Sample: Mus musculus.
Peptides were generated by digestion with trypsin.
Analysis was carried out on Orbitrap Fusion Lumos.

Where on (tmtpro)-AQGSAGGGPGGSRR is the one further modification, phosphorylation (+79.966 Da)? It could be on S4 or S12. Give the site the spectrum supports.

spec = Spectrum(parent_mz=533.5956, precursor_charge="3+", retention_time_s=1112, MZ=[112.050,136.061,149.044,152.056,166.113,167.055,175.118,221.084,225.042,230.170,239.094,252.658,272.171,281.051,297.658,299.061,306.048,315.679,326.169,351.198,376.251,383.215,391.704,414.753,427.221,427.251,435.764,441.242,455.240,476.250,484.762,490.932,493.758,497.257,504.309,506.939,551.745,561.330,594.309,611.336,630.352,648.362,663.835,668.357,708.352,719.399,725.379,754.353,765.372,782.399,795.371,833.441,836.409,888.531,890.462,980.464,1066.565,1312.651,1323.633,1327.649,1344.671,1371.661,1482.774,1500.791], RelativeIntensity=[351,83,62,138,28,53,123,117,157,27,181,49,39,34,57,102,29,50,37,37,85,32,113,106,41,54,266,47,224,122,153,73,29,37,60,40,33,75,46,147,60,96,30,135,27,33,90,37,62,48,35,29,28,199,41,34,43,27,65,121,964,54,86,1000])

What is seen for b_4 at 648.362, b_5 at 719.399 and b_8 at 890.462 fits S12 and does not fit S4. The site is S12: (tmtpro)-AQGSAGGGPGGS(ph)RR.

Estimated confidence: confident
Peak labels: y_2++ 166.11, y_1 175.12, b_1 376.25, y_9-H3PO4++ 391.70, y_10-H3PO4++ 427.22, b_2 504.31, b_3 561.33, y_6-H3PO4 611.34, b_4-H2O 630.35, b_4 648.36, y_7-H3PO4 668.36, b_5 719.40, y_8-H3PO4 725.38, y_9-H3PO4 782.40, b_7 833.44, b_8 890.46